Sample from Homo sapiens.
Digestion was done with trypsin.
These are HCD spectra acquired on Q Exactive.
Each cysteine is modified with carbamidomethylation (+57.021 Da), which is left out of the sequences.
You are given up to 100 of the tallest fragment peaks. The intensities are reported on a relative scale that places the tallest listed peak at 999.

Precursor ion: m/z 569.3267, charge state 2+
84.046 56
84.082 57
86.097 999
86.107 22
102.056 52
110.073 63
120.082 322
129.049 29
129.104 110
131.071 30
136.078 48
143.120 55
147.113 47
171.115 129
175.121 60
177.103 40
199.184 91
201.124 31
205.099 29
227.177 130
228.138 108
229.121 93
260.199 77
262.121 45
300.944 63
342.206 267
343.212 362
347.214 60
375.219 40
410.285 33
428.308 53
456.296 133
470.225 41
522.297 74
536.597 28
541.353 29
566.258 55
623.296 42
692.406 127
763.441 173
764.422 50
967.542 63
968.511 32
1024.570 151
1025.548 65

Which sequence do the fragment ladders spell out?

Given a precursor m/z of 569.3267 and a charge of 2+, the neutral mass equals 1136.639 Da.

The y-ion series, read from the C-terminus, with a start of 19.018 (water plus a proton):
y1 147.113: +128.095 = K
y2 260.199: +113.086 = L/I
y3 375.219: +115.020 = D
y4 522.297: +147.078 = F
y6 692.406: +170.109 = a gap, perhaps A + V, or G + L/I
y7 763.441: +71.035 = A
y9 967.542: +204.101 = a gap, perhaps F + G
y10 1024.570: +57.028 = G
Last y ion to whole peptide (MH+): 113.08 = L/I

From a start of one proton (1.007), the b ions read from the N-terminal end:
b2 171.115: +170.108 = a gap, perhaps A + V, or G + L/I
b3 228.138: +57.023 = G

Given the precursor mass, the b ion at 228.138 and the y ion at 763.441 break bonds that are 147.07 apart: F

These singly charged ions give only part of the sequence: LGGFA[170.109 Da]FDLK. Read L as L or I.

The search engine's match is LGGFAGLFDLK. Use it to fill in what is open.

170.109: GL, 170.106 by calculation
Calculated mass 1136.623 Da; observed 1136.639 Da.

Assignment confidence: firm
Peaks accounted for: 84.082 K-NH3 immonium; 86.097 L/I immonium; 120.082 F immonium; 129.104 y1-H2O; 143.120 a2; 147.113 y1; 171.115 b2; 177.103 internal GF-CO; 201.124 internal DL-CO; 205.099 internal GF; 228.138 b3; 229.121 internal DL; 260.199 y2; 262.121 internal GGF; 375.219 y3; 522.297 y4; 692.406 y6; 763.441 y7; 967.542 y9; 1024.570 y10